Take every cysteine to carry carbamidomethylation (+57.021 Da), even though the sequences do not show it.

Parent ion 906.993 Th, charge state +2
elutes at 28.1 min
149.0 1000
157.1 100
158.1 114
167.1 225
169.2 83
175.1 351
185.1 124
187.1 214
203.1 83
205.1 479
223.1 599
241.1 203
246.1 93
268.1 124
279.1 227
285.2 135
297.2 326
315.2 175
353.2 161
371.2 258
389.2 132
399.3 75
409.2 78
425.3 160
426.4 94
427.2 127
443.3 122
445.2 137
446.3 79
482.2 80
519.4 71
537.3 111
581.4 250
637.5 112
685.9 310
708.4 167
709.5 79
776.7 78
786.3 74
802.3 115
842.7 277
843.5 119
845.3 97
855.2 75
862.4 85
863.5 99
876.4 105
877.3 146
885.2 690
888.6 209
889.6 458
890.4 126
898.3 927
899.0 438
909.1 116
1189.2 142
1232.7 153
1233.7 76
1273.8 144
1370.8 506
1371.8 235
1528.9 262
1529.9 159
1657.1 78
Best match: KRGTPPPIQQEVGYSR
Probability correct: 99%
PTMs: none; Calculated monoisotopic mass: 1811.9642 Da; Share of listed intensity explained: 32%; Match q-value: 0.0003; Source protein: Uncharacterized protein (Tb10.389.1160, Q388Z1); Neutral mass: 1811.971 Da; Stretches of unproven order: K1-R2, G3-T4, P6-E11, G13-Y14
Peak labels:
175.1: y1
482.2: y4
581.4: y5
1273.8: y11
1370.8: y12
685.9: y12++
1528.9: y14
285.2: b2
443.3: b4
1232.7: b11
776.7: b14++
158.1: y1-NH3
268.1: b2-NH3
425.3: y3 or b4-H2O
637.5: b6 or y11++
898.3: parent-H2O++
1233.7: b11 isotope
1371.8: y12 isotope
1529.9: y14 isotope

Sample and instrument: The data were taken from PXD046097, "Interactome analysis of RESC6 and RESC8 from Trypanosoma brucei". Sample from Trypanosoma brucei. Proteins were digested with trypsin. The measurements used Orbitrap Fusion Lumos as the mass spectrometer and HCD for fragmentation. Fragment masses are of low resolution, good to about 0.5 m/z.